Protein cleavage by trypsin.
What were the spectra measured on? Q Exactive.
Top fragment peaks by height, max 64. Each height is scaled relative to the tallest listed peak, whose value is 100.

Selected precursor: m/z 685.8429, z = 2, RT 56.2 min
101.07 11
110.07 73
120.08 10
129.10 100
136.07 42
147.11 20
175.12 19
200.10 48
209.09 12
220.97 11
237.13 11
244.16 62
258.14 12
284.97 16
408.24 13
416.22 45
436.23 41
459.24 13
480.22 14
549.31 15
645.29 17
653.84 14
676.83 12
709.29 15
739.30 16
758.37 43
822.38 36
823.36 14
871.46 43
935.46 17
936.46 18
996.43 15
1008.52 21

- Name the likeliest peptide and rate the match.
  AQVHLLNDGTM[Oxidation]R, probability 99%

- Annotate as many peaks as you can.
  175.12 = y(1); 480.22 = y(4); 709.29 = y(6); 822.38 = y(7); 935.46 = y(8); 200.10 = b(2); 436.23 = b(4); 549.31 = b(5); 416.22 = y(4)-CH4SO; 645.29 = y(6)-CH4SO; 758.37 = y(7)-CH4SO; 871.46 = y(8)-CH4SO; 1008.52 = y(9)-CH4SO; 408.24 = a(4); 653.84 = prec-CH4SO++; 676.83 = prec-H2O++; 101.07 = imm Q; 110.07 = imm H; 936.46 = y(8) 13C

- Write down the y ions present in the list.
  y1, y4, y6, y7 and y8.

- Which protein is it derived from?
  DNA ligase 1 (CDC9, P04819), residues 425 to 436.

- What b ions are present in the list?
  b2, b4 and b5.

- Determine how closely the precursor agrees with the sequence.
  The error is -4.4 ppm, given a calculated m/z of 685.8459.